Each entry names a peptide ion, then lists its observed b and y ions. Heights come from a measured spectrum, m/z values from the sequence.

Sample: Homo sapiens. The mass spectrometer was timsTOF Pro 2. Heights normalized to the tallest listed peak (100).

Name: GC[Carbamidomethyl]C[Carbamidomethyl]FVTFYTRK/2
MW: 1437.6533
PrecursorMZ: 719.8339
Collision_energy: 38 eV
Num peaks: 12
378.090 48 b3+
404.262 70 y3+
525.158 36 b4+
567.325 56 y4+
624.227 39 b5+
714.393 100 y5+
725.275 49 b6+
815.441 48 y6+
914.509 50 y7+
1061.578 78 y8+
1221.609 52 y9+
1292.555 52 b10+

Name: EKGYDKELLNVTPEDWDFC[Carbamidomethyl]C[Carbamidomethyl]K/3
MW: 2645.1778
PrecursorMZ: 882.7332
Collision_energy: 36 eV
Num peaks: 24
467.174 48 y3+
538.785 33 b9++
593.257 15 b5+
595.806 29 b10++
614.242 21 y4+
628.739 100 y9++
645.340 4 b11++
679.263 35 y10++
695.864 100 b12++
721.352 18 b6+
729.269 23 y5+
785.819 30 y12++
866.425 42 b15++
915.349 24 y6+
1030.376 8 y7+
1076.562 25 b9+
1090.513 33 b18++
1159.418 3 y8+
1256.471 24 y9+
1289.674 12 b11+
1357.519 31 y10+
1390.721 10 b12+
1456.587 11 y11+
1570.630 17 y12+

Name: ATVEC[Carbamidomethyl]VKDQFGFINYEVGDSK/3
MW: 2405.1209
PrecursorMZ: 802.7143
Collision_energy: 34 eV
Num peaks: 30
406.193 25 y4+
456.209 57 y8++
505.262 56 y5+
512.751 100 y9++
561.234 64 b5+
586.285 58 y10++
589.779 56 b10++
614.796 55 y11++
618.290 44 b11++
634.304 22 y6+
660.302 41 b6+
688.330 71 y12++
691.824 69 b12++
748.366 57 b13++
752.359 22 y13++
797.368 61 y7+
809.873 13 y14++
886.919 51 b15++
903.424 32 b8+
911.411 72 y8+
1003.470 40 y17++
1024.495 30 y9+
1031.483 30 b9+
1067.991 33 y18++
1117.525 27 y19++
1178.551 33 b10+
1228.584 20 y11+
1235.573 22 b11+
1382.641 31 b12+
1495.725 11 b13+

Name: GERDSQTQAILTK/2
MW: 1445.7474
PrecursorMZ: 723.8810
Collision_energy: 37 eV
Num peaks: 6
474.329 38 y4+
545.366 100 y5+
673.290 55 b6+
902.396 98 b8+
1199.601 35 b11+
1300.649 47 b12+

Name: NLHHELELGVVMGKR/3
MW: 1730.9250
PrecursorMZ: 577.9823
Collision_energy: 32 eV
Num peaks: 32
316.151 31 b5++
345.210 22 y6++
360.235 46 y3+
365.193 33 b3+
372.693 7 b6++
373.721 32 y7++
430.263 29 y8++
437.214 18 b7++
491.276 62 y4+
493.756 32 b8++
502.252 39 b4+
522.267 81 b9++
571.801 49 b10++
590.344 100 y5+
615.847 29 y11++
621.336 21 b11++
631.295 19 b5+
684.377 39 y12++
686.856 27 b12++
689.413 19 y6+
744.379 61 b6+
746.434 67 y7+
752.906 24 y13++
859.518 31 y8+
873.421 31 b7+
986.505 19 b8+
988.561 21 y9+
1043.527 45 b9+
1101.645 24 y10+
1142.595 7 b10+
1230.688 20 y11+
1241.664 7 b11+

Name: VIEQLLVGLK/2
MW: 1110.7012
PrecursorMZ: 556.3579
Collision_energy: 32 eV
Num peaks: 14
213.160 12 b2+
317.218 83 y3+
342.202 34 b3+
416.287 24 y4+
470.261 23 b4+
529.371 5 y5+
583.345 28 b5+
642.455 25 y6+
696.429 40 b6+
770.513 73 y7+
852.519 16 b8+
899.556 100 y8+
965.603 25 b9+
1012.640 24 y9+

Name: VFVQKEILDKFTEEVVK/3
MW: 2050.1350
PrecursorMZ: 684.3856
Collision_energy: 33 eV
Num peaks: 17
247.144 100 b2+
474.292 52 y4+
547.790 78 y9++
602.366 33 b5+
603.335 49 y5+
704.383 76 y6+
725.395 34 y12++
731.409 53 b6+
844.493 41 b7+
851.451 7 y7+
853.472 61 y14++
853.954 49 b14++
903.006 51 y15++
903.488 60 b15++
957.577 36 b8+
979.546 6 y8+
1072.604 24 b9+

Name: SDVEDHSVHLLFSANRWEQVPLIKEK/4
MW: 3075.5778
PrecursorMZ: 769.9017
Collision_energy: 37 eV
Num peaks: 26
276.155 69 y2+
302.135 53 b3+
364.239 53 y6++
404.250 60 y3+
431.177 71 b4+
503.715 100 b9++
517.334 65 y4+
560.257 57 b10++
616.799 39 b11++
690.333 45 b12++
727.471 65 y6+
769.368 57 b14++
770.295 18 b7+
770.436 99 y12++
805.954 71 y13++
849.470 47 y14++
869.364 60 b8+
923.005 44 y15++
979.547 66 y16++
997.479 55 b17++
1006.422 39 b9+
1036.089 48 y17++
1126.030 60 b19++
1175.564 68 b20++
1280.633 40 b22++
1379.659 40 b12+

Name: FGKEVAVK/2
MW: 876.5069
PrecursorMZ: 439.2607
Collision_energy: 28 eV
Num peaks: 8
246.181 49 y2+
416.287 75 y4+
545.329 68 y5+
561.303 49 b5+
632.340 46 b6+
673.424 75 y6+
730.446 100 y7+
731.409 68 b7+

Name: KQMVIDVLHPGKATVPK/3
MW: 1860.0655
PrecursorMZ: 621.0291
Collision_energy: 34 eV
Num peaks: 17
244.166 67 y2+
388.201 87 b3+
399.248 81 y8++
464.270 78 b8++
467.777 45 y9++
487.270 46 b4+
573.853 100 y11++
687.909 70 y13++
700.435 41 y7+
759.927 100 b14++
797.488 70 y8+
802.963 96 y15++
809.461 19 b15++
814.449 80 b7+
866.993 56 y16++
927.533 32 b8+
934.547 54 y9+

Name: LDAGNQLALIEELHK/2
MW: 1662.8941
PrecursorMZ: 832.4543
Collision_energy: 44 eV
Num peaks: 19
284.172 73 y2+
397.256 35 y3+
471.220 67 b5+
526.298 54 y4+
599.278 39 b6+
655.341 89 y5+
712.362 63 b7+
768.425 84 y6+
783.400 61 b8+
881.509 21 y7+
896.484 20 b9+
952.546 100 y8+
1065.630 79 y9+
1138.610 46 b11+
1193.689 75 y10+
1267.653 38 b12+
1307.732 20 y11+
1364.753 21 y12+
1435.790 39 y13+

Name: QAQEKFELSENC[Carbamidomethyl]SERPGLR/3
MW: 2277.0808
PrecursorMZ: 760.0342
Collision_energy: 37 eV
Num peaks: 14
328.162 71 b3+
544.767 79 y9++
585.299 54 b5+
609.288 54 y10++
709.346 54 y12++
773.868 57 y13++
847.402 100 y14++
861.410 38 b7+
911.449 61 y15++
974.494 23 b8+
975.971 70 y16++
1040.000 62 y17++
1088.527 49 y9+
1190.569 64 b10+

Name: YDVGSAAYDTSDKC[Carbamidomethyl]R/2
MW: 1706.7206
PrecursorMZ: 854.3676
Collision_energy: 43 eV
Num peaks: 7
664.294 100 b7+
881.378 83 y7+
1044.442 49 y8+
1130.464 63 b11+
1186.516 41 y10+
1245.491 9 b12+
1330.569 10 y12+

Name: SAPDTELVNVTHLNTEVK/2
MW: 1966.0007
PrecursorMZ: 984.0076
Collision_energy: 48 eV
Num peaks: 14
375.224 72 y3+
590.314 44 y5+
601.246 50 b6+
703.398 100 y6+
714.330 20 b7+
813.399 46 b8+
840.457 32 y7+
941.505 57 y8+
1026.510 50 b10+
1040.573 33 y9+
1154.616 69 y10+
1253.685 24 y11+
1366.769 47 y12+
1377.701 36 b13+